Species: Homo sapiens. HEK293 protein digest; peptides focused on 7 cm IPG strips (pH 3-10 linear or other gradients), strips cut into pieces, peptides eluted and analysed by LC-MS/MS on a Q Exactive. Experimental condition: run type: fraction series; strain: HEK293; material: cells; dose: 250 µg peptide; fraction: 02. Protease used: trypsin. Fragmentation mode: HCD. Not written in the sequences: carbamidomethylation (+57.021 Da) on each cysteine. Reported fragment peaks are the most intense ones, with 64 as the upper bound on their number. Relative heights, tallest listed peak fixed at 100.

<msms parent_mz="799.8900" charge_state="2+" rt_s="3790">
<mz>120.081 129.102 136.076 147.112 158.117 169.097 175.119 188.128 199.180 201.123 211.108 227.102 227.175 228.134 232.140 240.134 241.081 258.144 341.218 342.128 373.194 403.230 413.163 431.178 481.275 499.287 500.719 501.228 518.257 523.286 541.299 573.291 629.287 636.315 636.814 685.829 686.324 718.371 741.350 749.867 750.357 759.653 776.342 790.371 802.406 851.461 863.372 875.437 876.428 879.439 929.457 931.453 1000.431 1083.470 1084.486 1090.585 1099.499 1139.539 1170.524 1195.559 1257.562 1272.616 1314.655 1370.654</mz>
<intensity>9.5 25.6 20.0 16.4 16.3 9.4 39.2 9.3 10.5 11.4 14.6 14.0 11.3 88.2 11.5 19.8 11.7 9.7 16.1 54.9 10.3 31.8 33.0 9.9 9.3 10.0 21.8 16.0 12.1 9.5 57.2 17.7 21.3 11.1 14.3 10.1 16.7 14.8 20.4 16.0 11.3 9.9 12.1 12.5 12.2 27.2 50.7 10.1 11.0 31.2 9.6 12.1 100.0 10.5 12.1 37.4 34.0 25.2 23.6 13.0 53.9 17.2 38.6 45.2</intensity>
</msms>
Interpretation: VQISAVHSEEDIDR with an M+1 precursor, probable, 90%
PTMs: none
Elemental formula: C66H108N20O26
Intensity explained: 47%
Bond coverage: 9 of 13
Source protein: 2-amino-3-ketobutyrate coenzyme A ligase, mitochondrial (GCAT, O75600)
Position in protein: 390-403
Species: Homo sapiens
Order taken from the database: V1-Q2, S4-A5, I12-D13
Interpreted peaks:
y8: 1000.43
b2: 228.13
y11: 1257.56
y7: 863.37
y12: 1370.65
y1: 175.12
y9: 1099.50
y3: 403.23
y8++: 500.72
y11++: 629.29
y13-NH3++: 741.35
internal-SAV-H2O: 240.13
b3: 341.22
y4-NH3: 501.23
b2-NH3: 211.11
b11: 1195.56
y4: 518.26
y6: 776.34
internal-IS: 201.12
y12++: 685.83
b5: 499.29
internal-SAV: 258.14
b5-H2O: 481.28